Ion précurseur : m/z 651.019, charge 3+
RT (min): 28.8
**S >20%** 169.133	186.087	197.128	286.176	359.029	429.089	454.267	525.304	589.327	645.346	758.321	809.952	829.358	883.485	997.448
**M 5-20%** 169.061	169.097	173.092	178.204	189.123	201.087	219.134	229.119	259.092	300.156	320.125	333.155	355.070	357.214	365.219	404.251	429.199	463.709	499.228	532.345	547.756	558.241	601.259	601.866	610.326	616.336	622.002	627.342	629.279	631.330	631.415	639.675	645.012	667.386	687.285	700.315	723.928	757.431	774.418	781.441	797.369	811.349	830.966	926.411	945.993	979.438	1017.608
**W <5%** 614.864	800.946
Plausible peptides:
1) ANFGDLMGKGNSKVKGKIS (0.99)
Intensity explained: 34%
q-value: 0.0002
From protein: Uncharacterized protein (LOC112272658, A0A2K1IX92)
Stretches of unproven order: G8-K9, G10-K13, G16-K17, I18-S19
Peaks accounted for: 169.061 -> b(2)-17; 186.087 -> b(2); 219.134 -> y(2); 320.125 -> internal FGD; 333.155 -> b(3); 404.251 -> y(4); 532.345 -> y(5); 589.327 -> y(17)(3+); 601.259 -> b(6)-17; 601.866 -> y(12)(2+); 627.342 -> y(18)(3+); 631.415 -> y(6); 645.012 -> p-18(3+); 645.346 -> p-17(3+); 667.386 -> y(13)(2+); 723.928 -> y(14)(2+); 781.441 -> y(15)(2+); 800.946 -> y(16)-18(2+); 809.952 -> y(16)(2+); 883.485 -> y(17)(2+); 1017.608 -> y(10)

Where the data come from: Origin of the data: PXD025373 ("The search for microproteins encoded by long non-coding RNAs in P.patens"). Sample origin: Physcomitrium patens. Sample details: material: gametophore; extract: endogenous peptides. The peptides were analyzed without enzymatic digestion. Mass spectrometer Q Exactive HF, fragmentation HCD.